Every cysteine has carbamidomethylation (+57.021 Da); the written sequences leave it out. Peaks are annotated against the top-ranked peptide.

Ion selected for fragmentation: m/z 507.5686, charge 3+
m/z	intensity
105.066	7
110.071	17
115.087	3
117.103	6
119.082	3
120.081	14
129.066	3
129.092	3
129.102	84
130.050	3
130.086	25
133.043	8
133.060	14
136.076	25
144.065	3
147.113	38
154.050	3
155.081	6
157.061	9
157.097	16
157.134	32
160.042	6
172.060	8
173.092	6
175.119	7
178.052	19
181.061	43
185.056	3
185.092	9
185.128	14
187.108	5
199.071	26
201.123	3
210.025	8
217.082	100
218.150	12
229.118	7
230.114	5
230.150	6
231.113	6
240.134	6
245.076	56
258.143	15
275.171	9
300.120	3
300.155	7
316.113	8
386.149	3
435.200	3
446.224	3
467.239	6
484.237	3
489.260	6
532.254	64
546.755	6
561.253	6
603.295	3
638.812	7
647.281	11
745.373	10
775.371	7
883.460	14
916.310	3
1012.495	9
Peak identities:
  147.113 y1+
  275.171 y2+
  435.200 y3+
  532.254 y4+
  647.281 y5+
  775.371 y6+
  546.755 y9++
  603.295 y10++
  638.812 y11++
  245.076 b2+
  316.113 b3+
  129.102 y1-H2O+
  130.086 y1-NH3+
  258.143 y2-NH3+
  217.082 a2+
  300.155 internal-ALD
  386.149 internal-PCQ
  446.224 internal-DTTK
  133.043 C(cam) immonium
Call: DEALDTTKDPCQK [very strong, 99%]
Mods: only the fixed ones | Formula: C61H101N17O26S | Precursor mass error: +1.0 ppm | Bonds covered: 9 of 12 | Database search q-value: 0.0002 | Protein match: Testican-2 (SPOCK2, Q92563) | Residues: 80-92 | Observed mass: 1519.684 Da

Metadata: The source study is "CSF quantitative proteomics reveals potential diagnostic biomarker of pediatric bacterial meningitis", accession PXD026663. Biological source: Homo sapiens. Conditions of this sample: material: cerebrospinal fluid. enzyme=trypsin. Note that the instrument was Q Exactive. Note that fragments of known charge are reported as if singly charged.